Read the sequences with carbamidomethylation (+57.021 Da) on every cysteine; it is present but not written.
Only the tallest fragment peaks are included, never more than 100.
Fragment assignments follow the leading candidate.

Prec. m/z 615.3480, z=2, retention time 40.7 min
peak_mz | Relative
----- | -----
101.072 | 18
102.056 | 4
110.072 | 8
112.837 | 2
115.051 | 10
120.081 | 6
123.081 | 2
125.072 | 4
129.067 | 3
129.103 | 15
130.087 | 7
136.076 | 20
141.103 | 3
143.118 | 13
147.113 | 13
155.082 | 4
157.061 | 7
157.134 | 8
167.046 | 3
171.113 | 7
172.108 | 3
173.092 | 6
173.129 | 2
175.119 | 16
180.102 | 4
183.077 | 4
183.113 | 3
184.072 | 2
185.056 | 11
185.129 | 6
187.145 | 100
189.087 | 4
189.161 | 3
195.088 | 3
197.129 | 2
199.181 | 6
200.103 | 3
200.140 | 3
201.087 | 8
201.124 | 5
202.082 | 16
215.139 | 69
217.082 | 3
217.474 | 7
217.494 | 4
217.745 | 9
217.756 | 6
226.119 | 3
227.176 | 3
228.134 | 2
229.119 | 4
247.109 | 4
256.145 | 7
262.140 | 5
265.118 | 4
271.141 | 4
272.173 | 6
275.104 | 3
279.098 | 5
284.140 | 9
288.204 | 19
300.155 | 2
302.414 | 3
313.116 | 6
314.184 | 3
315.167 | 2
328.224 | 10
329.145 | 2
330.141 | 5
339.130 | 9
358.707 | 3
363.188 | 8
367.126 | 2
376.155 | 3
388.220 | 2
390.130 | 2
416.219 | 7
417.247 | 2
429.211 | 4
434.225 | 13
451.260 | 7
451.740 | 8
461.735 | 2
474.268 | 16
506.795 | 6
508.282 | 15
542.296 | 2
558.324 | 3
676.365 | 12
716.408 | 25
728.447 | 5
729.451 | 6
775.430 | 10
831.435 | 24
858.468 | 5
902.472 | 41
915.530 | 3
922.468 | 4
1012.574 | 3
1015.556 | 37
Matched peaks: 102.056 is immonium E; 157.134 is internal LA-CO; 175.119 is y1; 185.129 is internal LA; 187.145 is a2; 197.129 is b2-H2O; 199.181 is internal LL-CO; 215.139 is b2; 227.176 is internal LL; 288.204 is y2; 300.155 is internal LAD; 328.224 is b3; 358.707 is y5^2+; 416.219 is y6^2+; 417.247 is y3; 429.211 is internal ADK[+114.0429]; 451.740 is y7^2+; 474.268 is y4; 508.282 is y8^2+; 542.296 is internal LADK[+114.0429]; 716.408 is y5; 831.435 is y6; 902.472 is y7; 1015.556 is y8
Suggested sequence: TLLADK[+114.0429]GEIR
Confidence: 99%
Other contenders: none close
Formula: C52H92N16O18
Theoretical neutral mass: 1228.6775 Da
Precursor mass error: +3.2 ppm
Intensity explained: 49%
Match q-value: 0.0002
Precursor neutral mass: 1228.681 Da
Order not shown by the fragments: T1-L2

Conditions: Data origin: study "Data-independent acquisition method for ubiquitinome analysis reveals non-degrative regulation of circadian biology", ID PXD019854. Biological source: Homo sapiens. The sample: strain: U2OS; material: cells; treatment: MG132 (proteasome inhibitor); dose: 10 µM; time: 4 h; medium: DMEM with 10% fetal bovine serum; extract: diGly (K-ε-GG) antibody enrichment; fraction: pool P1. The protease used was trypsin. Instrument and fragmentation method: Q Exactive, HCD.